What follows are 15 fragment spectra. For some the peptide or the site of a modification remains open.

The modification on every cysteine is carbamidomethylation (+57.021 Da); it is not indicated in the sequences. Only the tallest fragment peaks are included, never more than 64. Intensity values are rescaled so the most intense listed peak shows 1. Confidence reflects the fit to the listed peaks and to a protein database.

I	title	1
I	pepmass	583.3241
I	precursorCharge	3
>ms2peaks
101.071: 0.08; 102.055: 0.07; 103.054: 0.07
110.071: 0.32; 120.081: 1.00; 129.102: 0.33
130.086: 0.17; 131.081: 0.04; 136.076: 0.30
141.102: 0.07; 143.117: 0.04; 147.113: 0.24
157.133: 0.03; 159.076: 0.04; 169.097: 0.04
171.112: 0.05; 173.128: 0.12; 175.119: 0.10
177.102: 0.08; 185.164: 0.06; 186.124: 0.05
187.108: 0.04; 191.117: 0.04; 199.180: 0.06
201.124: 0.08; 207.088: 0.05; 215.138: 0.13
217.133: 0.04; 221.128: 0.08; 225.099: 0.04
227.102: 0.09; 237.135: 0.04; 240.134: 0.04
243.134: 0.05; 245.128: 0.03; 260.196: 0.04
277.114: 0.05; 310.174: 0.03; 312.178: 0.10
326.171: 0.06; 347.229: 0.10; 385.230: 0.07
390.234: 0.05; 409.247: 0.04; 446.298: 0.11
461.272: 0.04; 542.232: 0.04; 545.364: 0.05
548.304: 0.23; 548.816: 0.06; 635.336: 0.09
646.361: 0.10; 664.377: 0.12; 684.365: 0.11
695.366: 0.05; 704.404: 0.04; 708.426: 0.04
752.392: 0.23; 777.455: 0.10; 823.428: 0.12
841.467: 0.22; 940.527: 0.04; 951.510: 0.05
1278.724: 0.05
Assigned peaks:
- 147.11: y1
- 390.23: y4
- 461.27: y5
- 548.30: y6
- 695.37: y7
- 752.39: y8
- 823.43: y9
- 635.34: y13^2+
- 171.11: b2
- 664.38: b7
- 777.46: b8
- 129.10: y1-H2O
- 130.09: y1-NH3
- 187.11: y4-NH3^2+
- 646.36: b7-H2O
- 143.12: a2
- 131.08: internal-SA-CO
- 159.08: internal-SA
- 207.09: internal-HS-H2O
- 225.10: internal-HS
- 237.14: internal-VH
- 110.07: Imm-H
- 120.08: Imm-F
Assignment: LGAVHSVIFAGFSAGSVK with an M+1 precursor
Confidence: confident, 99%
Other possibilities: -
Matched intensity: 54%
Bond coverage: 11 of 17
Stretches of unproven order: L1-G2, A3-H5, S6-V7, G15-V17

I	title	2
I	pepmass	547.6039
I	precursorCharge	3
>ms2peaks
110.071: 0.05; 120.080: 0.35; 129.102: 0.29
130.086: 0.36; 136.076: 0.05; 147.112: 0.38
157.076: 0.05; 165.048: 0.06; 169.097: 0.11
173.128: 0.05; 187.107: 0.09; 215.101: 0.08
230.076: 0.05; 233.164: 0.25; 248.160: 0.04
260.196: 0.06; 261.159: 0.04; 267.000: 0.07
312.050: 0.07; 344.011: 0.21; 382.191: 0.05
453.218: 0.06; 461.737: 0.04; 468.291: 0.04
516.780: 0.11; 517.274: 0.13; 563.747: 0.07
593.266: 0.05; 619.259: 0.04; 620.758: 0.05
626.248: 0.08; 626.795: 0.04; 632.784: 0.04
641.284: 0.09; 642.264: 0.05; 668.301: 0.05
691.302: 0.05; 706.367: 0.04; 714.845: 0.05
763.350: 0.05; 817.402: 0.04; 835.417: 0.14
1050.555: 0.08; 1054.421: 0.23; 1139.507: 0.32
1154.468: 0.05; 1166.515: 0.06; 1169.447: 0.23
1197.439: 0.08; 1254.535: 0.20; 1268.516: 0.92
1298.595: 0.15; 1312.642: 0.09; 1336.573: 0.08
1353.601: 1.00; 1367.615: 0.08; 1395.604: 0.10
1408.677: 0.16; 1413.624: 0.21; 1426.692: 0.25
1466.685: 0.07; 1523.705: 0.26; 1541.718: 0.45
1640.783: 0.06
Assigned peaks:
- 147.11: y1
- 260.20: y2
- 1312.64: y11
- 1426.69: y12
- 1541.72: y13
- 215.10: b2
- 1154.47: b10
- 1268.52: b11
- 129.10: y1-H2O
- 130.09: y1-NH3
- 1408.68: y12-H2O
- 1523.71: y13-H2O
- 187.11: a2
- 1640.78: parent
- 120.08: Imm-F
Assignment: VDNFDQQLGVNIIK + a calcium ion in place of two protons (+37.947 Da) (site open)
Confidence: probable, 90%
Other possibilities: -

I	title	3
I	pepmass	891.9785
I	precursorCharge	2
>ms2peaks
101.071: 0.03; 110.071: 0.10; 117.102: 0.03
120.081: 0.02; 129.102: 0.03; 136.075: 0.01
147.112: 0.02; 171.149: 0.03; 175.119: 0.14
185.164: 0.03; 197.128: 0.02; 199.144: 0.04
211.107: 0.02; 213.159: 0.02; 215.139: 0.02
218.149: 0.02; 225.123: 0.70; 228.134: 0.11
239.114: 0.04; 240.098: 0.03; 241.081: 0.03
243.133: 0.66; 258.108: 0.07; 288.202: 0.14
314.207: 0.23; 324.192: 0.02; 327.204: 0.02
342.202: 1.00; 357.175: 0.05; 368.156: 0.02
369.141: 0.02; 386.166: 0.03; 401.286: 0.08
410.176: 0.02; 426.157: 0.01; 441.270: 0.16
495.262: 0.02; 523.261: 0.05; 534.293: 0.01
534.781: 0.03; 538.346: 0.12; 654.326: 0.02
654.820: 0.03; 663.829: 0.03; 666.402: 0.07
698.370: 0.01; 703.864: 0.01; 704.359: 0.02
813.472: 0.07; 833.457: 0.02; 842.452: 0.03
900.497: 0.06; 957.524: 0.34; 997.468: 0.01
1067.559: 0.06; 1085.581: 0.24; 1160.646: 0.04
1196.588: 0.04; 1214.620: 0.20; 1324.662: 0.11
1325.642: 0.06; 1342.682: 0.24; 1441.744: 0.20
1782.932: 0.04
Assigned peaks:
- 147.11: y1
- 218.15: y2
- 1085.58: y10
- 1342.68: y12
- 1441.74: y13
- 213.16: b2
- 342.20: b3
- 441.27: b4
- 698.37: b6
- 129.10: y1-H2O
- 534.29: y10-H2O^2+
- 534.78: y10-NH3^2+
- 1324.66: y12-H2O
- 324.19: b3-H2O
- 185.16: a2
- 314.21: a3
- 1782.93: parent
- 197.13: internal-VP
- 215.14: internal-LE-CO
- 225.12: internal-LE-H2O
- 240.10: internal-E[Methyl]N-H2O
- 243.13: internal-LE
- 258.11: internal-E[Methyl]N
- 357.18: internal-VE[Methyl]N
Assignment: VLEVE[Methyl]NNVPLVEESAK
Confidence: possible, 40%
Other possibilities: -

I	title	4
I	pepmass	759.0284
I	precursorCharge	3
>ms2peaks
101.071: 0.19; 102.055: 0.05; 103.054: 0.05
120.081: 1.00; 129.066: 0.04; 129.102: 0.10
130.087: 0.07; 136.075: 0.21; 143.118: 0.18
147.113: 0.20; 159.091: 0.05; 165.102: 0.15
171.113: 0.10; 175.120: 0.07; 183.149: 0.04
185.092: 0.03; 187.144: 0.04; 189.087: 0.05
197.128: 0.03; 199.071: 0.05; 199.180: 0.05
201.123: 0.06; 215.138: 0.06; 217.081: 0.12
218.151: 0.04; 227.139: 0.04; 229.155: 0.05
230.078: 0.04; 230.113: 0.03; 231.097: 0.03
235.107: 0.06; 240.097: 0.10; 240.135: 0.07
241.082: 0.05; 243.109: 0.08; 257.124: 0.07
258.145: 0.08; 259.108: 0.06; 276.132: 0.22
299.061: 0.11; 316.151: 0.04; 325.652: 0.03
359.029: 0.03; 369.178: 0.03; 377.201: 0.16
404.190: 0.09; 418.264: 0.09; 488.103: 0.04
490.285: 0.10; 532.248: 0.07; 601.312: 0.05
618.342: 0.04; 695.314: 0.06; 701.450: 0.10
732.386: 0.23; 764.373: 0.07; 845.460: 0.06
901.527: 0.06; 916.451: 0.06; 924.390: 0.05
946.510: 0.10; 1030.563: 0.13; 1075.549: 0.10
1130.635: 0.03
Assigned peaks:
- 147.11: y1
- 377.20: y3
- 490.29: y4
- 618.34: y5
- 732.39: y6
- 845.46: y7
- 946.51: y8
- 1075.55: y9
- 276.13: b2
- 404.19: b3
- 532.25: b4
- 695.31: b5
- 924.39: b7
- 129.10: y1-H2O
- 130.09: y1-NH3
- 258.15: y2-H2O
- 601.31: y5-NH3
- 259.11: b2-NH3
- 187.14: internal-TI-CO
- 197.13: internal-TI-H2O
- 215.14: internal-TI
- 231.10: internal-ET
- 243.11: internal-NQ
- 257.12: internal-QQ
- 101.07: Imm-Q
- 102.06: Imm-E
- 120.08: Imm-F
- 136.08: Imm-Y
Assignment: FQQQYNDFQETINQLTEK with an M+1 precursor
Confidence: confident, 99%
Other possibilities: -
Matched intensity: 61%
Bond coverage: 13 of 17
Stretches of unproven order: F1-Q2, N6-D7, F8-Q9, T16-E17

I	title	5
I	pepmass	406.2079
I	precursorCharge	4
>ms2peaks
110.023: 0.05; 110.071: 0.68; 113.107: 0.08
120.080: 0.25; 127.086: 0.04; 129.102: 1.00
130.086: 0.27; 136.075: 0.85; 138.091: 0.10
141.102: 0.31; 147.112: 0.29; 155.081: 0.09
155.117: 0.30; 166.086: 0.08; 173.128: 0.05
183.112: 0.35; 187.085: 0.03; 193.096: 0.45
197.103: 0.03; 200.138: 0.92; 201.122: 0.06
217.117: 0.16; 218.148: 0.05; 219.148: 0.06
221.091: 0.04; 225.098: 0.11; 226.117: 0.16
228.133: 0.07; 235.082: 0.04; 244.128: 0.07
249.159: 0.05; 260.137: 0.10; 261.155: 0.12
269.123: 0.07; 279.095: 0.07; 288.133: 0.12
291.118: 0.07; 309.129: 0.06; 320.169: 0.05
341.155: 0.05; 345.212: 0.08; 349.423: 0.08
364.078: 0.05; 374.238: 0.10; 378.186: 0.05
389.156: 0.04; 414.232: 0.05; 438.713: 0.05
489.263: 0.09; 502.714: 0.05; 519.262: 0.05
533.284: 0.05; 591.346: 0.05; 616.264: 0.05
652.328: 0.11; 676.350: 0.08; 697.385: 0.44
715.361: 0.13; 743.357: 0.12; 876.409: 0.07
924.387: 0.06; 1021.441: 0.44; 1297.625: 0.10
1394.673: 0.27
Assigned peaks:
- 147.11: y1
- 261.16: y2
- 374.24: y3
- 489.26: y4
- 652.33: y5
- 876.41: y7
- 438.71: y7^2+
- 1297.63: y11
- 1394.67: y12
- 349.42: y12^4+
- 228.13: b2
- 129.10: y1-H2O
- 130.09: y1-NH3
- 244.13: y2-NH3
- 200.14: a2
- 269.12: internal-PGN
- 309.13: internal-GNH
- 519.26: internal-PGNHI
- 110.07: Imm-H
- 136.08: Imm-Y
Assignment: NLPGNHISHYDLNK
Confidence: confident, 99%
Other possibilities: -
Matched intensity: 51%
Bond coverage: 8 of 13
Stretches of unproven order: N1-L2, G4-I7, S8-H9

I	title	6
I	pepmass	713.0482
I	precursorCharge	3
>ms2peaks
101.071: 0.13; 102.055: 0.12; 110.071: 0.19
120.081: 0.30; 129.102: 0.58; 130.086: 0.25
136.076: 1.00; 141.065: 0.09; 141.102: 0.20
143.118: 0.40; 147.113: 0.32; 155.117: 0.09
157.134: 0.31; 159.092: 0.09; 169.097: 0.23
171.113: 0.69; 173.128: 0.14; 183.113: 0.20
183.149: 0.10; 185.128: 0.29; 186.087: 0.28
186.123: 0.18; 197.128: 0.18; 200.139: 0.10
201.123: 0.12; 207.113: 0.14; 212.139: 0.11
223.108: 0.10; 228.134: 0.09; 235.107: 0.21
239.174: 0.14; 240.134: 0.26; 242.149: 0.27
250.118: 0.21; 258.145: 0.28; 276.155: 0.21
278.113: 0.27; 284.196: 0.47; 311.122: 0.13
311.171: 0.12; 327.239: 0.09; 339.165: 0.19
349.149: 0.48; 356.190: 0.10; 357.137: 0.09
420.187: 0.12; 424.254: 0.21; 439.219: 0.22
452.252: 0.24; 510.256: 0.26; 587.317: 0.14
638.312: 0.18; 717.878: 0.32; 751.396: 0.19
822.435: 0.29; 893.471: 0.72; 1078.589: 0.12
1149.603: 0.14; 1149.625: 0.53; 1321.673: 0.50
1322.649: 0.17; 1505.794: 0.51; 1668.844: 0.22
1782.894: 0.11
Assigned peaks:
- 276.16: y3
- 1505.79: b14
- 201.12: y2-H2O
- 258.15: y3-H2O
- 101.07: a1
- 120.08: Imm-F
- 136.08: Imm-Y
Assignment: QQQALYTGFVQLGAGLSVGLS
Confidence: possible, 45%
Other possibilities: -

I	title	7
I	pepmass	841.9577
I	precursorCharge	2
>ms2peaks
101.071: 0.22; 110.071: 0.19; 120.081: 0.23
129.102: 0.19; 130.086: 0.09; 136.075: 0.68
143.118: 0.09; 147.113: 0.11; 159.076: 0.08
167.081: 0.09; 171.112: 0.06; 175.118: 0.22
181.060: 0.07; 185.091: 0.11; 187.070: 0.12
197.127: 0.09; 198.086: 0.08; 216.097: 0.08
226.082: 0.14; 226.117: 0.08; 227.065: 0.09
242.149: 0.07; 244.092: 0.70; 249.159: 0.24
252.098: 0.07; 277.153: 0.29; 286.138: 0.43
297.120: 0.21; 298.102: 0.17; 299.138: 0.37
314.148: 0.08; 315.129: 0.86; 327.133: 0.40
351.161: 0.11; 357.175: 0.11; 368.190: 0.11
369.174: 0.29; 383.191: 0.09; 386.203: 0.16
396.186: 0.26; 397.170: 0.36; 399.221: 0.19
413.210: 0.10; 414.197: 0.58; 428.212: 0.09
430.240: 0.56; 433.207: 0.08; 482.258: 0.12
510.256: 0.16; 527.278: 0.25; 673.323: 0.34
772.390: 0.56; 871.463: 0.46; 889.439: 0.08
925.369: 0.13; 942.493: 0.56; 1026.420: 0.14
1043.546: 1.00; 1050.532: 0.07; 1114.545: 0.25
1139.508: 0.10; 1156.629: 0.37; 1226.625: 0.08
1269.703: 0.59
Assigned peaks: none made
Assignment: none found

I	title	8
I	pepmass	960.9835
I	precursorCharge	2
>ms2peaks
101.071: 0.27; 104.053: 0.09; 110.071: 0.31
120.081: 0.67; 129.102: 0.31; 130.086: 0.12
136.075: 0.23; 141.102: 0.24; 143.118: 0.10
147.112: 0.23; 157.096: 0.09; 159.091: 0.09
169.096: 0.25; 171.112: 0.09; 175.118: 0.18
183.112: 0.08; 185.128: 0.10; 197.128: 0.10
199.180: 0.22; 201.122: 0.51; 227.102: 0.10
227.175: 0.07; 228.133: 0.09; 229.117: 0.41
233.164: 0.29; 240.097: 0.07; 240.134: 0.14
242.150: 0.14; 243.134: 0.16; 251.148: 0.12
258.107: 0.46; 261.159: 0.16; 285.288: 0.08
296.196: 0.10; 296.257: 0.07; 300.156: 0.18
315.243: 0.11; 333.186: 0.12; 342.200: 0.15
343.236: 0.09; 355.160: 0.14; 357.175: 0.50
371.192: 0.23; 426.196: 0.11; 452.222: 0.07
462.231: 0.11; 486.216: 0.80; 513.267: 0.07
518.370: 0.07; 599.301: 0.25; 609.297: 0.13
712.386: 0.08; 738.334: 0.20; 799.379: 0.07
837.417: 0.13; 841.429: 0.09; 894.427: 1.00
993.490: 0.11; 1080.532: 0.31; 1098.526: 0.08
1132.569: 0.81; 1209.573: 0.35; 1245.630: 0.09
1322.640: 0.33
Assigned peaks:
- 175.12: y1
- 333.19: y3
- 462.23: y4
- 609.30: y5
- 738.33: y6
- 837.42: y7
- 894.43: y8
- 993.49: y9
- 1080.53: y10
- 1209.57: y11
- 1322.64: y12
- 229.12: b2
- 357.18: b3
- 599.30: b5
- 712.39: b6
- 841.43: b7
- 201.12: a2
- 129.10: internal-VG-CO
- 157.10: internal-VG
- 242.15: internal-LQ
- 243.13: internal-E[Methyl]V
- 342.20: internal-VIE
- 371.19: internal-QE[Methyl]V
- 101.07: Imm-Q
- 120.08: Imm-F
Assignment: DLQE[Methyl]VIESVGVEFEASR
Confidence: unlikely, 20%
Other possibilities: D[Methyl]LQEVIESVGVEFEASR (unlikely, 10%)

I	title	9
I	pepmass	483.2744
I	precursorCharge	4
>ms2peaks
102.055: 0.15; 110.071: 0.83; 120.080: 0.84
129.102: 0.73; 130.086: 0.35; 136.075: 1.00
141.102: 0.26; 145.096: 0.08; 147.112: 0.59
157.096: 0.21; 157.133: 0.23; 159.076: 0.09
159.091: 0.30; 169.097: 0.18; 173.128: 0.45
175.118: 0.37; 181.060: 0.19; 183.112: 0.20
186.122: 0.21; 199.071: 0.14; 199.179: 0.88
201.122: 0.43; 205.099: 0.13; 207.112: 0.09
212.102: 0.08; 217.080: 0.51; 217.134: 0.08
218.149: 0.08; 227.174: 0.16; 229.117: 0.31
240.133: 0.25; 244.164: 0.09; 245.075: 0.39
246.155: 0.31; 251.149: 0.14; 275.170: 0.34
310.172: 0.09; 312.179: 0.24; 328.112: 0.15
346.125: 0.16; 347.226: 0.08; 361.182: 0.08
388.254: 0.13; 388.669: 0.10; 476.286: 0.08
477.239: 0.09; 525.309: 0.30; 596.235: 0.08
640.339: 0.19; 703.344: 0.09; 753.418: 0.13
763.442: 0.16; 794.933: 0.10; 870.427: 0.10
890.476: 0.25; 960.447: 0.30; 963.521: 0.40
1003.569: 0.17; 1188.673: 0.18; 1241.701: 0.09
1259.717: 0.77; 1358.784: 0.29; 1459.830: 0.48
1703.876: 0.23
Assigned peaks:
- 147.11: y1
- 218.15: y2
- 275.17: y3
- 388.25: y4
- 525.31: y5
- 640.34: y6
- 753.42: y7
- 890.48: y8
- 1003.57: y9
- 227.17: b2
- 129.10: y1-H2O
- 130.09: y1-NH3
- 201.12: y2-NH3
- 199.18: a2
- 102.06: Imm-E
- 110.07: Imm-H
Assignment: ILDEEVARLHLDHLGAK with an M+1 precursor
Confidence: probable, 90%
Other possibilities: -
Matched intensity: 33%
Bond coverage: 10 of 16
Stretches of unproven order: D3-R8

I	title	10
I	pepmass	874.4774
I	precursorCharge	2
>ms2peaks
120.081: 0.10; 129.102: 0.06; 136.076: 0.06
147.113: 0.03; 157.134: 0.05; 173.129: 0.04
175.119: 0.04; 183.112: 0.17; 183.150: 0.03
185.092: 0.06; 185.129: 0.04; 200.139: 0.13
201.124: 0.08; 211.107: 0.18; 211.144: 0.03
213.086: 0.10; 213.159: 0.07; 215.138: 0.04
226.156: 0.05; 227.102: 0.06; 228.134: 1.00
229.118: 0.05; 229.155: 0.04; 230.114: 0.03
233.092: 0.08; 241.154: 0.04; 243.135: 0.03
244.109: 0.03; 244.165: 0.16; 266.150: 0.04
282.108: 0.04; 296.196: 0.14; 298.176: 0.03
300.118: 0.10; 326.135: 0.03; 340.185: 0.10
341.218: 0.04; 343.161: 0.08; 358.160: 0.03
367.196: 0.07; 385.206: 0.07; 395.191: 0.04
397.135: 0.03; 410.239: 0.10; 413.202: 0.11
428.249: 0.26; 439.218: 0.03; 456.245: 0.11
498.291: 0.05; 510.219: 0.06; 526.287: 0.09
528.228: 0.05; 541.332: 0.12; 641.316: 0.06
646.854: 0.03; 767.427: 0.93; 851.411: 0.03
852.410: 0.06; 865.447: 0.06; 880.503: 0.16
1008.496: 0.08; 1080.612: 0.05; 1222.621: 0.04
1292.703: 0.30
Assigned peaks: none made
Assignment: none found

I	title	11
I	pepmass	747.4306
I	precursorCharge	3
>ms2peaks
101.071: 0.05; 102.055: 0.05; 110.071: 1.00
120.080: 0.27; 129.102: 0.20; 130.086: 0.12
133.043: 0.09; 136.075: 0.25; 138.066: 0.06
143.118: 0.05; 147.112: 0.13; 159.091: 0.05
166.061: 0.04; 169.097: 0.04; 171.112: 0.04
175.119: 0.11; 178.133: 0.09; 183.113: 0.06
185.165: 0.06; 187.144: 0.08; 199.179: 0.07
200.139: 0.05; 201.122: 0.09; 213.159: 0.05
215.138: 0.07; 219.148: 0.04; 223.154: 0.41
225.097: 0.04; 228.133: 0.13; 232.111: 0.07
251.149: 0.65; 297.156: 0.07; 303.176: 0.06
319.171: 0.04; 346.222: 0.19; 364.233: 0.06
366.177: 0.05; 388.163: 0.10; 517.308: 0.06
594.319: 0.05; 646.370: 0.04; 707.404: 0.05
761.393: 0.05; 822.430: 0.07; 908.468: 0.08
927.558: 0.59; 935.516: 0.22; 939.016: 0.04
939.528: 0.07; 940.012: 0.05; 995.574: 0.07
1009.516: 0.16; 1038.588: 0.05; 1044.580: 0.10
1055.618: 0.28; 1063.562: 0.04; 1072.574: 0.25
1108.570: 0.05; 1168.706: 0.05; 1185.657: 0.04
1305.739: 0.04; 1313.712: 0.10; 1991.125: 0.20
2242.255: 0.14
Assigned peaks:
- 175.12: y1
- 319.17: y3
- 517.31: y5
- 927.56: y9
- 1055.62: y10
- 1168.71: y11
- 939.02: y17^2+
- 995.57: y18^2+
- 251.15: b2
- 364.23: b3
- 707.40: b6
- 935.52: b8
- 1072.57: b9
- 1185.66: b10
- 1313.71: b11
- 1038.59: y10-NH3
- 346.22: b3-H2O
- 223.15: a2
- 1044.58: a9
- 185.17: internal-VI-CO
- 187.14: internal-IT-CO
- 213.16: internal-VI
- 215.14: internal-IT
- 366.18: internal-IDH
- 101.07: Imm-Q
- 110.07: Imm-H
Assignment: HLITE[Methyl]VIDHIQPTLVVVGSR
Confidence: possible, 50%
Other possibilities: HLITEVID[Methyl]HIQPTLVVVGSR (unlikely, 25%)

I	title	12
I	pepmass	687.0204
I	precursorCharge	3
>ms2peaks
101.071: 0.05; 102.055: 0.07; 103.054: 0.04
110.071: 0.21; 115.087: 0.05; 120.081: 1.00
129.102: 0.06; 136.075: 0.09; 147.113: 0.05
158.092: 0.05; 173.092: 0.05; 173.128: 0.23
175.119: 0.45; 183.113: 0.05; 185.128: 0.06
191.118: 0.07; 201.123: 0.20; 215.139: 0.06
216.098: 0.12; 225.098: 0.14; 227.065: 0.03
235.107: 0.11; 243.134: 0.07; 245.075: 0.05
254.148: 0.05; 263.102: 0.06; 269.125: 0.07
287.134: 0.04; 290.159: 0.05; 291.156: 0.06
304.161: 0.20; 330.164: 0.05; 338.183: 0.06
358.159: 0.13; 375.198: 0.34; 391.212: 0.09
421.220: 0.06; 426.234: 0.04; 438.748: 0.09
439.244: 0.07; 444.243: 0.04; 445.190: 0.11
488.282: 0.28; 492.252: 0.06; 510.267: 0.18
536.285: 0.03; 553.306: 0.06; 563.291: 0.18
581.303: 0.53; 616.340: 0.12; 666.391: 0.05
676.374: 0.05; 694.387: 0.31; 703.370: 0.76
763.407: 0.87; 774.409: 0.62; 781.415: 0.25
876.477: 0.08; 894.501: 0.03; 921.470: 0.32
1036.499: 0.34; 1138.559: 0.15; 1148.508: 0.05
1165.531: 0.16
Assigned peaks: none made
Assignment: unassigned

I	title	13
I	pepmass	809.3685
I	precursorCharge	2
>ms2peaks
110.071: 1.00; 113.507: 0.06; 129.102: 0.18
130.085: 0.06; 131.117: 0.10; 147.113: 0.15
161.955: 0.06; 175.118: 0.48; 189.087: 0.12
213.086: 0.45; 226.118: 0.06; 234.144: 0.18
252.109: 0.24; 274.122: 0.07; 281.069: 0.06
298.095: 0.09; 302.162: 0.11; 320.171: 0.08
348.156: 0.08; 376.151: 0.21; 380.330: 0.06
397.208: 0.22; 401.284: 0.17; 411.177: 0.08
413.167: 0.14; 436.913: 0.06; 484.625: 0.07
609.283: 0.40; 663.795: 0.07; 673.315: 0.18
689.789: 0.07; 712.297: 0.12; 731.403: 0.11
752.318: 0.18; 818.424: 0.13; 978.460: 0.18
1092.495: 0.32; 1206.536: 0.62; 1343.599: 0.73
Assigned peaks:
- 175.12: y1
- 401.28: y3
- 731.40: y6
- 818.42: y7
- 978.46: y8
- 1092.50: y9
- 1206.54: y10
- 1343.60: y11
- 752.32: y12^2+
- 274.12: b2
- 411.18: b3
- 663.80: y11-NH3^2+
- 252.11: internal-HN
- 298.10: internal-CH
- 110.07: Imm-H
Assignment: ICHNNCSSNELIR with an M+1 precursor
Confidence: confident, 99%
Other possibilities: -
Matched intensity: 58%
Bond coverage: 9 of 12
Stretches of unproven order: S8-E10

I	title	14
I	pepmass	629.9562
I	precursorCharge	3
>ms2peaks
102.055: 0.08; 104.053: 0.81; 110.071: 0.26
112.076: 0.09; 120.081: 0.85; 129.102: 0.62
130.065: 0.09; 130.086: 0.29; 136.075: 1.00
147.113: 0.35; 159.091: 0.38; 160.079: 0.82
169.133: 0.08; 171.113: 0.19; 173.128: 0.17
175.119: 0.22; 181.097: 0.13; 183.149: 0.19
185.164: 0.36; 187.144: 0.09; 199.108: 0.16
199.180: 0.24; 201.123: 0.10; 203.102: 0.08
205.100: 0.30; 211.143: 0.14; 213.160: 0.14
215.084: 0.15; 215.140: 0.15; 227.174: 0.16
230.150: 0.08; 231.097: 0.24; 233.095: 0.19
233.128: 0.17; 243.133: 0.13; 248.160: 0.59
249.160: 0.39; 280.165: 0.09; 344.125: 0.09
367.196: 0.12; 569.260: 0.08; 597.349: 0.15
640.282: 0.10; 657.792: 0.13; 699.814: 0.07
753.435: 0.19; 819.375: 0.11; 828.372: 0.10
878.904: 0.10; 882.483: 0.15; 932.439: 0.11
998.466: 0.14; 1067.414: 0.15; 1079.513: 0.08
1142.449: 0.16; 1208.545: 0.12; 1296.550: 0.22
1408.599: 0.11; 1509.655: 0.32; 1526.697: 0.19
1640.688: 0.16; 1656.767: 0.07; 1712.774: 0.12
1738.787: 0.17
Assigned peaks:
- 147.11: y1
- 248.16: y2
- 657.79: y11^2+
- 1526.70: y13
- 828.37: y14^2+
- 878.90: y15^2+
- 233.10: b2
- 1208.55: b11
- 1640.69: b14
- 129.10: y1-H2O
- 130.09: y1-NH3
- 230.15: y2-H2O
- 1296.55: y11-H2O
- 1509.66: y13-NH3
- 819.38: y14-H2O^2+
- 1738.79: y15-H2O
- 215.08: b2-H2O
- 344.13: b3-H2O
- 205.10: a2
- 102.06: Imm-E
- 104.05: Imm-M
- 159.09: Imm-W
Assignment: MTELVPVLSEAMWDTK and a calcium ion in place of two protons (+37.947 Da), position not fixed by the fragments
Confidence: possible, 40%
Other possibilities: -

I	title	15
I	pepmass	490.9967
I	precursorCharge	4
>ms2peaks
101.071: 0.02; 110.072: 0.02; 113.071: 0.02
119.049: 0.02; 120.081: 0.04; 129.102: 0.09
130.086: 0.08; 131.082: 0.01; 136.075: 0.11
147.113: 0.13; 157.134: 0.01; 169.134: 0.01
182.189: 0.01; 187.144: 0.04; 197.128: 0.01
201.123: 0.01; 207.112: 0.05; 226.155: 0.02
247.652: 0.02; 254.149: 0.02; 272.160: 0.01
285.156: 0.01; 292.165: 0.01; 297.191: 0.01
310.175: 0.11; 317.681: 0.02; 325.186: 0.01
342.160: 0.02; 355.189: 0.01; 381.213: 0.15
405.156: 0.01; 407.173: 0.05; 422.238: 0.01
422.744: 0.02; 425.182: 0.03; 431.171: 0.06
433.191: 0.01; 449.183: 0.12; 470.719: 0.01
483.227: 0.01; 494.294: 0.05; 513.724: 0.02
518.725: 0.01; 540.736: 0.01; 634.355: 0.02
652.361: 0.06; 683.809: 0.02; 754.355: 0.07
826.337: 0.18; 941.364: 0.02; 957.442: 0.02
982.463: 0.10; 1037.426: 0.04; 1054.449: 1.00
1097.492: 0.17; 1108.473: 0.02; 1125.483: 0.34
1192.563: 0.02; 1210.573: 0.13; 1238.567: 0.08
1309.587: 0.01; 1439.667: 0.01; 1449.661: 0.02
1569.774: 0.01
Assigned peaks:
- 147.11: y1
- 310.18: y2
- 381.21: y3
- 494.29: y4
- 247.65: y4^2+
- 652.36: y6
- 285.16: b3
- 826.34: b7
- 1054.45: b9
- 1125.48: b10
- 1238.57: b11
- 1309.59: b12
- 130.09: y1-NH3
- 292.17: y2-H2O
- 634.36: y6-H2O
- 317.68: y6-H2O^2+
- 1037.43: b9-NH3
- 1108.47: b10-NH3
- 1449.66: b14-H2O
- 129.10: a2
- 1097.49: a10
- 1210.57: a11
- 254.15: internal-GTI-H2O
- 272.16: internal-GTI
- 101.07: Imm-Q
- 120.08: Imm-F
- 136.08: Imm-Y
Assignment: VGQLFQDLDALAGTIAYK, carrying a calcium ion in place of two protons (+37.947 Da) at an undetermined site
Confidence: probable, 90%
Other possibilities: -

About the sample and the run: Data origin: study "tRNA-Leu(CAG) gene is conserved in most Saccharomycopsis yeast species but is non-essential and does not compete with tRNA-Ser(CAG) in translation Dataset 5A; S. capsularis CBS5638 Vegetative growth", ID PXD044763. In terms of species, the sample is from Saccharomycopsis capsularis. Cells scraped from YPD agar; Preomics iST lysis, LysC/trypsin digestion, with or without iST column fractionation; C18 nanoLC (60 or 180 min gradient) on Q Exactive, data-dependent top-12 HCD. The peptides come from proteins digested with trypsin. The mass spectrometer used for acquisition was Q Exactive. Fragment peaks have been charge-reduced to 1+ wherever their charge could be determined.